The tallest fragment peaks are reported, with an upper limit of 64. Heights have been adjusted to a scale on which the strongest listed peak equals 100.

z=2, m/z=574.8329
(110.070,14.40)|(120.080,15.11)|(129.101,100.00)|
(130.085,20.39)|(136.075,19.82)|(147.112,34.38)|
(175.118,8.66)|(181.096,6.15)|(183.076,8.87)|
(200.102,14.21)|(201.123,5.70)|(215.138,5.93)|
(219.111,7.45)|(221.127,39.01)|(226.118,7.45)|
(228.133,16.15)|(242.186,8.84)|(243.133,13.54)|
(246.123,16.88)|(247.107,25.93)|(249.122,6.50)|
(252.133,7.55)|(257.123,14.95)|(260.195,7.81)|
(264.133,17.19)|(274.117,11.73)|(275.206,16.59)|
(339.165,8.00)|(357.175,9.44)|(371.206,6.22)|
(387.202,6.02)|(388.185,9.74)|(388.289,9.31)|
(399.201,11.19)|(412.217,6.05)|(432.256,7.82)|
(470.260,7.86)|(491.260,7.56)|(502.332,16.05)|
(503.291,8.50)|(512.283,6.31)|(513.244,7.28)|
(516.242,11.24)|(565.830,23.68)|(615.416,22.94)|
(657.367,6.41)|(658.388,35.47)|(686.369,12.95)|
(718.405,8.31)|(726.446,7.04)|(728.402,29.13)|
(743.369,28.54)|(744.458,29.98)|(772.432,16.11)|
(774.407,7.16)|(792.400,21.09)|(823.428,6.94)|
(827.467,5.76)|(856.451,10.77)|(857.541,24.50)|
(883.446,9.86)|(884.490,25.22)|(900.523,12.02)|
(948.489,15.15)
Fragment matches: y1 147.11; y2 275.21; y3 388.29; y4 502.33; y5 615.42; y6 744.46; y7 857.54; y1-H2O 129.10; y1-NH3 130.09; y6-H2O 726.45; b2-H2O 274.12; b3-H2O 387.20; b3-NH3 388.19; b4-H2O 516.24; b6-H2O 743.37; b7-H2O 856.45; a2 264.13; precursor-H2O^2 565.83; internal-EIN-H2O 339.17; internal-EIN 357.18; internal-LEIN 470.26; Imm-Y 136.08
Putative peptide: QYLEINIKK - near certain, 99%
PTMs: none
Elemental formula: C53H89N13O15
Theoretical neutral mass: 1147.6601 Da
Precursor error: -7.7 ppm
Bond coverage: 7 of 8
Protein: Uncharacterized protein (Fjoh_2439, A5FH52)
Residues: 149-157
Organism: Flavobacterium johnsoniae

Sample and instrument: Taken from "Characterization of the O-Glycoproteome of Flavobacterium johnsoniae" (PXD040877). Source species: Flavobacterium johnsoniae UW101. Cleaved with trypsin. MS/MS acquired on Orbitrap Fusion Lumos.